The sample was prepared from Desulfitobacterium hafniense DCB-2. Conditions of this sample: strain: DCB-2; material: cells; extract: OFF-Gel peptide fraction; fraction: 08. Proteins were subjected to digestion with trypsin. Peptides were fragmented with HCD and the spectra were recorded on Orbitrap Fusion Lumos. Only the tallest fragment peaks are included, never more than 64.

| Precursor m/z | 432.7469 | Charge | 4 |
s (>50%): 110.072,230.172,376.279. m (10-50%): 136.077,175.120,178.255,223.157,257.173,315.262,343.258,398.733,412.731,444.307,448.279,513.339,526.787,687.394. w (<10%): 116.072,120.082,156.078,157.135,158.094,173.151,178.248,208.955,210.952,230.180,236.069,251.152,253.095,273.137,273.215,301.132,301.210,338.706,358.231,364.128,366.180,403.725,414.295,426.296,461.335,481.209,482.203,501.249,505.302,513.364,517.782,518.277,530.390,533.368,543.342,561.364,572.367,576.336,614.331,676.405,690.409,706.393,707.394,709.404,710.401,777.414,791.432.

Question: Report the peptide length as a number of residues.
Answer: A total of 10 residues.

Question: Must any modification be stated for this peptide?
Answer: Yes. Modification entry: a TMT 6/10/11-plex tag on the N-terminus and a TMT 6/10/11-plex tag on K10.

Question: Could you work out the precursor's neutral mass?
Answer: With 1.00728 as the proton mass, (m/z − 1.00728) × 4 = 1726.958 Da.

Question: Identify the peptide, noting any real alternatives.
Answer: {"[TMT6plex]-LTQDHLDYHK[TMT6plex]": "99%"}

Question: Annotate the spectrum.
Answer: 110.072 is immonium H; 376.279 is y1; 230.172 is tag ion; 687.394 is b4; 257.173 is y2(2+); 343.258 is b1; 136.077 is immonium Y; 315.262 is a1; 412.731 is b5(2+); 513.339 is y2; 444.307 is b2; 223.157 is int HL-28; 526.787 is b7(2+); 251.152 is int HL; 253.095 is int DH; 791.432 is y4; 518.277 is b7-17(2+); 572.367 is b3; 338.706 is y3(2+); 676.405 is y3; 273.137 is int YH-28; 301.132 is int YH; 426.296 is b2-18; 517.782 is b7-18(2+); 482.203 is int TQDH; 366.180 is int DHL; 403.725 is b5-18(2+); 481.209 is int DHLD

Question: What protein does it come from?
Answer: UDP-N-acetylmuramoyl-L-alanyl-D-glutamate--2,6-diaminopimelate ligase (murE, B8FT61), residues 206 to 215.

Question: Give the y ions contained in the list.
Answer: y1, y2, y3 and y4.

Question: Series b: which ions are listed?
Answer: b1, b2, b3, b4, b5 and b7.